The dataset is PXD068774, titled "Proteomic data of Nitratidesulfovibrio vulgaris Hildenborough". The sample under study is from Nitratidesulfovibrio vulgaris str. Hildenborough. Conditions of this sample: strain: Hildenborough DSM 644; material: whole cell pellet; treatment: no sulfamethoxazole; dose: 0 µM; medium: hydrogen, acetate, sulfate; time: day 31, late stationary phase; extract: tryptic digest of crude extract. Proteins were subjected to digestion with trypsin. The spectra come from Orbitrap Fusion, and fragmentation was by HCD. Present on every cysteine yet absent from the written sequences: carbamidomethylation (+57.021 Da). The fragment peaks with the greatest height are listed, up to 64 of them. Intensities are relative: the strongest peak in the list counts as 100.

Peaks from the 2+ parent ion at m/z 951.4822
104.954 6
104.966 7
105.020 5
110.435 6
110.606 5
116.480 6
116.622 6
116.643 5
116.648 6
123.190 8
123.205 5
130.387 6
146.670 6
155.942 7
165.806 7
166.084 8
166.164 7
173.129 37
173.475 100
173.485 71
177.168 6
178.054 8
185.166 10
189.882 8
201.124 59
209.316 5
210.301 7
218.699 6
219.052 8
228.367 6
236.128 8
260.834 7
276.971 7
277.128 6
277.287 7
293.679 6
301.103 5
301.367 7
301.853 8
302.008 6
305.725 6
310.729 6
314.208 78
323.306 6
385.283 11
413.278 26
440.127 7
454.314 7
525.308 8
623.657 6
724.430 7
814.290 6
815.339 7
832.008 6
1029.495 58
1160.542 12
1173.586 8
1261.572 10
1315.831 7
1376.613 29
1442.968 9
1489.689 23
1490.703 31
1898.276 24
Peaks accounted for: 314.208 b3, 201.124 b2, 1029.495 y8, 173.129 a2, 1490.703 y12 isotope, 1376.613 y11, 413.278 b4, 1489.689 y12, 1160.542 y9, 385.283 a4, 1261.572 y10, 525.308 y4, 724.430 b7-H2O
Top hit: TVLVIDTMPYEDSYKK, probability 99%
Modified residues: none; Share of listed intensity explained: 43%; Backbone bonds with an ion: 8 of 15; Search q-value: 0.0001; From protein: Rhodanese-like domain protein (DVU_2752, Q727V2); Location: 66-81; Species: Nitratidesulfovibrio vulgaris